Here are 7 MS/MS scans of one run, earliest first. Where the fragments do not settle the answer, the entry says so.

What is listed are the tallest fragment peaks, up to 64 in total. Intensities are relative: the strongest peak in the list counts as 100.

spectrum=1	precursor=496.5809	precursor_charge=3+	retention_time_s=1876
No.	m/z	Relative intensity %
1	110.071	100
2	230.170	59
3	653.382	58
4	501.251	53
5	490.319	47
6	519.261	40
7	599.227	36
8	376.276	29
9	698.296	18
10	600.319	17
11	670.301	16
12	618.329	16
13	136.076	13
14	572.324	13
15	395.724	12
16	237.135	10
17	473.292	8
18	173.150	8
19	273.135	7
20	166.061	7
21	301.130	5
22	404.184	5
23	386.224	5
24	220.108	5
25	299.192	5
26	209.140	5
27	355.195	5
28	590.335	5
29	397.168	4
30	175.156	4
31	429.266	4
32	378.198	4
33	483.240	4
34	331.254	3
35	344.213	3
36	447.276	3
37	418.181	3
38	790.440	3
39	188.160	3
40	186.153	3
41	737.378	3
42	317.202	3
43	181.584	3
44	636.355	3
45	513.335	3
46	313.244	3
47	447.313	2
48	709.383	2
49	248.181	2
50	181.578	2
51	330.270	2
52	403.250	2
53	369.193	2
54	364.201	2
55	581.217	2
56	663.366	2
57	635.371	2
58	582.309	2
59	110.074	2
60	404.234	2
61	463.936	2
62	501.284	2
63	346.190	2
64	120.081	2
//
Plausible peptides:
  [TMT6plex]-S[Phospho]SDVHYNK[TMT6plex], 75%
  [TMT6plex]-SS[Phospho]DVHYNK[TMT6plex], 25%
Measured neutral mass: 1486.721 Da
Assignments for the first candidate: H immonium = 110.071; Y immonium = 136.076; internal-VH-CO = 209.140; cleaved tag = 230.170; internal-VH = 237.135; internal-HY-CO = 273.135; internal-HY = 301.130; b(5)-H3PO4²⁺ = 369.193; y(1) = 376.276; b(2)-H3PO4 = 386.224; y(4)²⁺ = 395.724; b(1) = 397.168; b(5)²⁺ = 418.181; y(2)-NH3 = 473.292; y(2) = 490.319; b(3)-H3PO4 = 501.251; b(3)-H2O = 581.217; b(3) = 599.227; b(4)-H3PO4 = 600.319; y(3)-H2O = 635.371; y(3)-NH3 = 636.355; y(3) = 653.382; a(4) = 670.301; b(4) = 698.296; b(5)-H3PO4 = 737.378; y(4) = 790.440

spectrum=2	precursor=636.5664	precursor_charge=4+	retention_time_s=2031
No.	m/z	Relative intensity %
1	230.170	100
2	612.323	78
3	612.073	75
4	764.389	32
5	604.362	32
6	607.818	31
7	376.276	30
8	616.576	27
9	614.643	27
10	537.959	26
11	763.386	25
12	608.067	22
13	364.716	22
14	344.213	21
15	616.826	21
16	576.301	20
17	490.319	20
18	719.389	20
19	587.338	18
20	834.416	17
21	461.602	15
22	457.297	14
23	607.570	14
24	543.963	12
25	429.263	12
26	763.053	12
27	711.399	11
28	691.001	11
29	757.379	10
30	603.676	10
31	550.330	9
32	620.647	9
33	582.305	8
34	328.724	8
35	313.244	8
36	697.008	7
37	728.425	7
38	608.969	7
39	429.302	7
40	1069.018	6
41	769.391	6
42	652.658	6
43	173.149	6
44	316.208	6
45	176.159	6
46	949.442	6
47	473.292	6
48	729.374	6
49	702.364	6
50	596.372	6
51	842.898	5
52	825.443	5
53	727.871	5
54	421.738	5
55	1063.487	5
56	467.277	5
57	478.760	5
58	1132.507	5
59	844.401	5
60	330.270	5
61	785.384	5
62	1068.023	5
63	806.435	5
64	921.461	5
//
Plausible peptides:
  [TMT6plex]-NIRDNNK[TMT6plex]S[Phospho]NDDDNNK[TMT6plex], 99%
Bond coverage: 12 of 14
Measured neutral mass: 2542.236 Da
Assignments: cleaved tag = 230.170; b(1) = 344.213; b(4)²⁺ = 364.716; y(1) = 376.276; b(5)²⁺ = 421.738; a(2) = 429.302; b(2) = 457.297; y(2)-NH3 = 473.292; b(6)²⁺ = 478.760; y(2) = 490.319; y(3)-NH3 = 587.338; b(3)-NH3 = 596.372; y(3) = 604.362; precursor-H3PO4⁴⁺ = 612.073; precursor-H3PO4⁴⁺ iso1 = 612.323; y(4)-NH3 = 702.364; b(4)-NH3 = 711.399; y(4) = 719.389; b(4) = 728.425; b(10)-H3PO4²⁺ = 806.435; b(5)-NH3 = 825.443; y(5) = 834.416; b(12)-H3PO4²⁺ = 921.461; y(6) = 949.442; y(7) = 1063.487; y(8)-H3PO4 = 1132.507

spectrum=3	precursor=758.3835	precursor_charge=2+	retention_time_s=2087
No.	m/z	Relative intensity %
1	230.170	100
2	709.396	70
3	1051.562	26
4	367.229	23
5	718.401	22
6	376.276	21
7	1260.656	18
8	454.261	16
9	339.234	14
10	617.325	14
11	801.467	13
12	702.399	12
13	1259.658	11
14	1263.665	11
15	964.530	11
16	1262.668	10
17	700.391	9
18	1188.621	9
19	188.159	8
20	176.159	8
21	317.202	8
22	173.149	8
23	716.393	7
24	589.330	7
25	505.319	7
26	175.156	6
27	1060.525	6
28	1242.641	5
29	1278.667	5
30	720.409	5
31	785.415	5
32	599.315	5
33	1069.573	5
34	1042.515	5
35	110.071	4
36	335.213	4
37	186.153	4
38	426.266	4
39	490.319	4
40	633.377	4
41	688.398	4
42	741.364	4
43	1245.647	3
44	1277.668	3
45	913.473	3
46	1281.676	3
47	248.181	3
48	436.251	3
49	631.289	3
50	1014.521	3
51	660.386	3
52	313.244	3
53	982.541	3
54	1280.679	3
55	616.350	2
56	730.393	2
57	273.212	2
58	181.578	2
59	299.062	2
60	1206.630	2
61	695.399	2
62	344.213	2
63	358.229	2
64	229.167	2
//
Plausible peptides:
  [TMT6plex]-HSYVS[Phospho]QEK[TMT6plex], 99%
Bond coverage: 7 of 7
Measured neutral mass: 1514.752 Da
Assignments: H immonium = 110.071; cleaved tag = 230.170; a(1) = 339.234; b(1) = 367.229; y(1) = 376.276; a(2) = 426.266; b(2)-H2O = 436.251; b(2) = 454.261; y(2) = 505.319; a(3) = 589.330; b(3)-H2O = 599.315; y(3)-NH3 = 616.350; b(3) = 617.325; y(3) = 633.377; a(4) = 688.398; y(4)-H3PO4 = 702.399; precursor-H3PO4²⁺ = 709.396; b(4) = 716.393; b(5)-H3PO4 = 785.415; y(5)-H3PO4 = 801.467; b(6)-H3PO4 = 913.473; y(6)-H3PO4 = 964.530; b(7)-H3PO4 = 1042.515; y(7)-H3PO4 = 1051.562

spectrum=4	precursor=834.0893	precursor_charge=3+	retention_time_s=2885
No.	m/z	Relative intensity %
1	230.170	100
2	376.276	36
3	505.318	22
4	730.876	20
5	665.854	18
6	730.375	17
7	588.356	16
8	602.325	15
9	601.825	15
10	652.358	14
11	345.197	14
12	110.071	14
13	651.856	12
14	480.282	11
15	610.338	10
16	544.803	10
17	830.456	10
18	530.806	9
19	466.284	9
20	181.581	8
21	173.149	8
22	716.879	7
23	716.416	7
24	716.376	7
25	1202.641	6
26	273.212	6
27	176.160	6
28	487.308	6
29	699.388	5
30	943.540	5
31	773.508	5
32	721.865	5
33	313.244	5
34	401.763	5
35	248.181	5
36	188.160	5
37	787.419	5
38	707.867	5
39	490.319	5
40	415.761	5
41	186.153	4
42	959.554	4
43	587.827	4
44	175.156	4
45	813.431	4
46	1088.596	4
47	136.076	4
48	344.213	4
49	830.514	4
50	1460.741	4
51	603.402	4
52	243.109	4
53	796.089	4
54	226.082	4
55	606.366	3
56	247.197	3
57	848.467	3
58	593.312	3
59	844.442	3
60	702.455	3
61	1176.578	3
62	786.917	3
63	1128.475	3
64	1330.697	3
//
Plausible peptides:
  [TMT6plex]-DK[TMT6plex]QEENQELNQT[Phospho]EK[TMT6plex], 99%
Bond coverage: 11 of 13
Measured neutral mass: 2499.246 Da
Assignments: cleaved tag = 230.170; b(1) = 345.197; y(1) = 376.276; b(3)²⁺ = 415.761; b(4)²⁺ = 480.282; y(2)-H2O = 487.308; y(2) = 505.318; b(5)²⁺ = 544.803; y(3)-H3PO4 = 588.356; b(6)-NH3²⁺ = 593.312; b(6)²⁺ = 601.825; b(6)²⁺ iso1 = 602.325; b(7)²⁺ = 665.854; b(2) = 702.455; y(4)-H3PO4 = 716.416; b(8)-NH3²⁺ = 721.865; b(8)²⁺ = 730.375; b(8)²⁺ iso1 = 730.876; b(9)²⁺ = 786.917; b(9)²⁺ iso1 = 787.419; y(5)-H3PO4 = 830.456; b(3) = 830.514; y(6)-H3PO4 = 943.540; b(4) = 959.554; b(5) = 1088.596; b(6) = 1202.641; b(7) = 1330.697

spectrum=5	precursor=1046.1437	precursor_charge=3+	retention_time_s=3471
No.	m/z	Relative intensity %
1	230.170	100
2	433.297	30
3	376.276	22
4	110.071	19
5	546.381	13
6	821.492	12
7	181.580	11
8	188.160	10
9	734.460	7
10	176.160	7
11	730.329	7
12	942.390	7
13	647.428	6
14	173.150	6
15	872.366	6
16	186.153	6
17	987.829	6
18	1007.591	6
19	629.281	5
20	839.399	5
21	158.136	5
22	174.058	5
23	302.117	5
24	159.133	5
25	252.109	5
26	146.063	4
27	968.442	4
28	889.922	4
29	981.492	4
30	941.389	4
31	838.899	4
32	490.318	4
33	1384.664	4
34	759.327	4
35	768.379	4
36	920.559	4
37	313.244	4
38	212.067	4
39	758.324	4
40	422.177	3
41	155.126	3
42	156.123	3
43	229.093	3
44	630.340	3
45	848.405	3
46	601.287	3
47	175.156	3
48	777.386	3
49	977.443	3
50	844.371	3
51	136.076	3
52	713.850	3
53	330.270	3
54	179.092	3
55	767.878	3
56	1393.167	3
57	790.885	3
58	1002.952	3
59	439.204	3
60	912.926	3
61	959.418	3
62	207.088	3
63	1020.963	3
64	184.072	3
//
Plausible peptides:
  [Acetyl]-MQGNRENS[Phospho]K[TMT6plex]GS[Phospho]HNEESVSSTLGK[TMT6plex], 95%
Bond coverage: 13 of 22
Measured neutral mass: 3135.409 Da
Assignments: H immonium = 110.071; a(1) = 146.063; b(1) = 174.058; cleaved tag = 230.170; b(2) = 302.117; y(1) = 376.276; y(2) = 433.297; y(3) = 546.381; a(5) = 601.287; b(5) = 629.281; y(4) = 647.428; a(6) = 730.329; y(5) = 734.460; b(6) = 758.324; y(6) = 821.492; a(7) = 844.371; b(7) = 872.366; y(7) = 920.559; b(8)-H3PO4 = 941.389; y(8) = 1007.591

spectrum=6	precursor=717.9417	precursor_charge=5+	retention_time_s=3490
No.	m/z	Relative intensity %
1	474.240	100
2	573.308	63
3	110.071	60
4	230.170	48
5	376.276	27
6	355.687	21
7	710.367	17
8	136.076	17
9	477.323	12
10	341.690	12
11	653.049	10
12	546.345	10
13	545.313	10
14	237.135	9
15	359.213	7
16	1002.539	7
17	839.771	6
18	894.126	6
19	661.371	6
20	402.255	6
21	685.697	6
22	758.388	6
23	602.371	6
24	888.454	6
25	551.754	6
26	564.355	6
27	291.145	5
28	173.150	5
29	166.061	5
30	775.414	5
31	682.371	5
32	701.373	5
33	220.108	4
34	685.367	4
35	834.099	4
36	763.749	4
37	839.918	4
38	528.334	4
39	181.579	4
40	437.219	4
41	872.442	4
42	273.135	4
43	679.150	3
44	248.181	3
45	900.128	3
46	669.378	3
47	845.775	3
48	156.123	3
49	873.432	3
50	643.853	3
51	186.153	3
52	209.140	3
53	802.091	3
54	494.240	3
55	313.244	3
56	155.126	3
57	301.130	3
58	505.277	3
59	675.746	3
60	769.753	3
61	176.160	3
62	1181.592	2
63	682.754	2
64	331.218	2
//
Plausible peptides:
  [TMT6plex]-EDVHYNDEEEK[TMT6plex]K[TMT6plex]S[Phospho]DLNNDS[Phospho]TK[TMT6plex], 98%
Bond coverage: 9 of 20
Measured neutral mass: 3584.672 Da
Assignments: H immonium = 110.071; Y immonium = 136.076; internal-VH-CO = 209.140; cleaved tag = 230.170; internal-VH = 237.135; internal-HY-CO = 273.135; internal-HY = 301.130; a(1) = 331.218; b(4)²⁺ = 355.687; b(1) = 359.213; y(1) = 376.276; b(5)²⁺ = 437.219; b(2) = 474.240; y(2) = 477.323; b(6)²⁺ = 494.240; a(3) = 545.313; y(3)-H3PO4 = 546.345; b(7)²⁺ = 551.754; b(3) = 573.308; y(4)-H3PO4 = 661.371; a(4) = 682.371; b(4) = 710.367; y(5)-H3PO4 = 775.414; b(5) = 873.432; y(7)-H3PO4 = 1002.539

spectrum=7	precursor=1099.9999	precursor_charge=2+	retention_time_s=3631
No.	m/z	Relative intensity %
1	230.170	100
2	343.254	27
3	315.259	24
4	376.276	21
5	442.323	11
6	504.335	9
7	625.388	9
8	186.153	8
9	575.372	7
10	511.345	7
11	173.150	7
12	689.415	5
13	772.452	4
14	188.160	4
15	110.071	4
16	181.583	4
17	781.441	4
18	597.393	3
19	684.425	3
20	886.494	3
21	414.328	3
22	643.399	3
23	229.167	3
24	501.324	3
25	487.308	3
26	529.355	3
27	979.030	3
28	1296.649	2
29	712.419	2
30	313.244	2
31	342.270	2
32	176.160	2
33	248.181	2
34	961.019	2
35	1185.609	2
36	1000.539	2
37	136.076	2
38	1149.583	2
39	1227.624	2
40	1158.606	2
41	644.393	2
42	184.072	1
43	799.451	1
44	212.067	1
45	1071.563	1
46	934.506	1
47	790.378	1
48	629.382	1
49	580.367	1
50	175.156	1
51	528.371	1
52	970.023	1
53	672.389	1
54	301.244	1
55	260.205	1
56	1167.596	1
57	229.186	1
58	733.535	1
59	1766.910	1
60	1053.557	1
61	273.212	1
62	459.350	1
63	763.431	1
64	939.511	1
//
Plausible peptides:
  [TMT6plex]-IVSNS[Phospho]SGT[Phospho]NNM[Oxidation]NAQK[TMT6plex], 70%
  [TMT6plex]-IVSNSS[Phospho]GT[Phospho]NNM[Oxidation]NAQK[TMT6plex], 20%
  [TMT6plex]-IVSNS[Phospho]S[Phospho]GTNNM[Oxidation]NAQK[TMT6plex], 5%
Measured neutral mass: 2197.985 Da
Assignments for the first candidate: cleaved tag = 230.170; a(1) = 315.259; b(1) = 343.254; y(1) = 376.276; a(2) = 414.328; b(2) = 442.323; y(2)-NH3 = 487.308; y(2) = 504.335; b(3)-H2O = 511.345; b(3) = 529.355; y(3) = 575.372; b(4)-H2O = 625.388; b(4) = 643.399; y(4)-NH3 = 672.389; y(4) = 689.415; b(5)-H3PO4 = 712.419; y(5)-CH4SO = 772.452; b(6)-H3PO4 = 799.451; y(6)-CH4SO = 886.494; y(7)-CH4SO = 1000.539

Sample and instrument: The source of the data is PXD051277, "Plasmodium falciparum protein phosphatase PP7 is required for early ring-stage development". The sample originates from Plasmodium falciparum 3D7. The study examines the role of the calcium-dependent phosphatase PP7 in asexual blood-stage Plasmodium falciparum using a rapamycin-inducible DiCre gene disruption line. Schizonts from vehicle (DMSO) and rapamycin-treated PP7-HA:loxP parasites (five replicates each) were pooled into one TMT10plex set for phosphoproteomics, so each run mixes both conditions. Sample details: strain: 3D7 DiCre PP7-HA:loxP; material: schizonts (saponin-lysed parasite pellet); medium: RPMI 1640 with Albumax II in human erythrocytes; extract: SMOAC phosphopeptide enrichment, basic reversed-phase fractionation; tmt channels: vehicle (DMSO) vs rapamycin-induced PP7 disruption, 5 each; fraction: fraction 4. Protease: trypsin. The measurements used Orbitrap Eclipse as the mass spectrometer and HCD for fragmentation.